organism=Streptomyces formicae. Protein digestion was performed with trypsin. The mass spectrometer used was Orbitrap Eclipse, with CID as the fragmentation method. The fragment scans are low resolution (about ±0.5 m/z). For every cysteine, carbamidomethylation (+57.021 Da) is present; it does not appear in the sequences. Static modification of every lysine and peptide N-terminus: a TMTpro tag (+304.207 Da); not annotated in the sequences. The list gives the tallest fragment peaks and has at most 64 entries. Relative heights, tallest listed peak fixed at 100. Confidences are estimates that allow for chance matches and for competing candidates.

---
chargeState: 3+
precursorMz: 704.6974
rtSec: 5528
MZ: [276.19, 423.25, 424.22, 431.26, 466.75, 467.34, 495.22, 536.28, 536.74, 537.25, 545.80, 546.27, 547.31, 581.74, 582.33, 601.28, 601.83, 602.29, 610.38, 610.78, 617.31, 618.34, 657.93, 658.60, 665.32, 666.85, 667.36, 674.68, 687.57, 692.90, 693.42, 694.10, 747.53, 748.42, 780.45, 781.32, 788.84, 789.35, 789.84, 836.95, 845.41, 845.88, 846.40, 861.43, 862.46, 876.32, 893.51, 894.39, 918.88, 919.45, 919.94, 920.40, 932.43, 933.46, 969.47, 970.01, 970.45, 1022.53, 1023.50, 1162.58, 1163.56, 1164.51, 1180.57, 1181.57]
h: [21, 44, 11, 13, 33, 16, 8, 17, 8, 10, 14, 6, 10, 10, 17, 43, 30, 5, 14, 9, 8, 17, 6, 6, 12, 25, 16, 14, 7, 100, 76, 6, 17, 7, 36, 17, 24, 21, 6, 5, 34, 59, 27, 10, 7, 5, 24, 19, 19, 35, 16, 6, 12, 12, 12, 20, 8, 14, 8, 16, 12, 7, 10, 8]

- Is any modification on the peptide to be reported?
  Negative.

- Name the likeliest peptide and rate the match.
  EIAENAGTELDELFTR
Probability: 0.99
Alternatives: none found

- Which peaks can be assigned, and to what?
  845.88 b13^2 | 423.25 y3 | 601.28 b9-H2O^2 | 780.45 y6 | 919.45 b14^2 | 466.75 b6^2 | 666.85 b10^2 | 788.84 b12^2 | 893.51 y7 | 276.19 y2 | 781.32 y6 iso1 | 618.34 b3 | 536.28 y4 | 747.53 b4 | 1162.58 y10-H2O | 545.80 b8^2 | 610.38 b9^2 | 1022.53 y8 | 665.32 y5 | 1163.56 y10-H2O iso1 | 969.47 b15^2 | 932.43 b6 | 424.22 y3 iso1 | 1180.57 y10 | 547.31 b2 | 861.43 b5 | 1181.57 y10 iso1 | 1023.50 y8 iso1 | 748.42 b4 iso1 | 862.46 b5 iso1 | 657.93 b10-H2O^2

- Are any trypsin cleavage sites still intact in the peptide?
  The peptide contains none.

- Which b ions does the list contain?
  b2, b3, b4, b5, b6, b8, b9, b10, b12, b13, b14 and b15.